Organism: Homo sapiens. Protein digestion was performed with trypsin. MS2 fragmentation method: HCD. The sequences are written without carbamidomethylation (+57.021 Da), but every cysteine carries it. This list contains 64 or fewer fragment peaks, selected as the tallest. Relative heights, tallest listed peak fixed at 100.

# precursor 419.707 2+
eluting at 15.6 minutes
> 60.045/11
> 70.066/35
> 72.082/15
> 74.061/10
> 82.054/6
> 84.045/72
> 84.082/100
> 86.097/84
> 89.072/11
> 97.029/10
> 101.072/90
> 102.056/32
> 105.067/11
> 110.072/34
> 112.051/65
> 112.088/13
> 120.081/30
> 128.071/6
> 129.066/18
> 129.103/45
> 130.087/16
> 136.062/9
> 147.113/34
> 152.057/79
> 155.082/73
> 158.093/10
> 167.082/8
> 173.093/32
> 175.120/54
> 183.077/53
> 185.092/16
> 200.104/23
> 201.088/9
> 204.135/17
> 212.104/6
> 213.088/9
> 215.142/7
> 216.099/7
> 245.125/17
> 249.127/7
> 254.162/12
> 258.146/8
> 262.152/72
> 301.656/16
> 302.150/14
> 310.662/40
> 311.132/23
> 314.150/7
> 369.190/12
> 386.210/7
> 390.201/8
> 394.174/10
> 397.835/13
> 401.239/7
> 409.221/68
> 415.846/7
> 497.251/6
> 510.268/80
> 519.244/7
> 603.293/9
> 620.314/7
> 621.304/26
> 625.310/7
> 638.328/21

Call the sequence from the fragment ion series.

The precursor at m/z 419.707 with charge 2+ has a neutral mass of 837.399 Da.

y series from the C-terminal end, starting value H2O + H+ (19.018):
y1 175.120: +156.102 = R
y2 262.152: +87.032 = S
y3 409.221: +147.069 = F
y4 510.268: +101.047 = T
y5 638.328: +128.060 = Q
The gap from the last y ion to the whole peptide (MH+) is 200.08, which corresponds to a gap consistent with A + E

So far the sequence reads <gap 200.08>QTFSR, with masses in place of the unread parts.

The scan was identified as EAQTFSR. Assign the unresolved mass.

EA accounts for the 200.08 gap (calc. 200.080).
The whole peptide comes to 837.398 Da, against 837.399 measured.

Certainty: 99%
Annotation: y1 +R (175.120), y2 +S (262.152), y3 +F (409.221), y4 +T (510.268), y5 +Q (638.328), b2 +EA (201.088), y1-NH3 (158.093), y2-NH3 (245.125), y5-H2O (620.314), y5-NH3 (621.304), y5-H2O++ (310.662), b2-H2O (183.077), b3-H2O (311.132), a1 (102.056), a2 (173.093), Imm-S (60.045), Imm-T (74.061), Imm-E-H2O (84.045), Imm-Q (101.072), Imm-R-NH3 (112.088), Imm-F (120.081)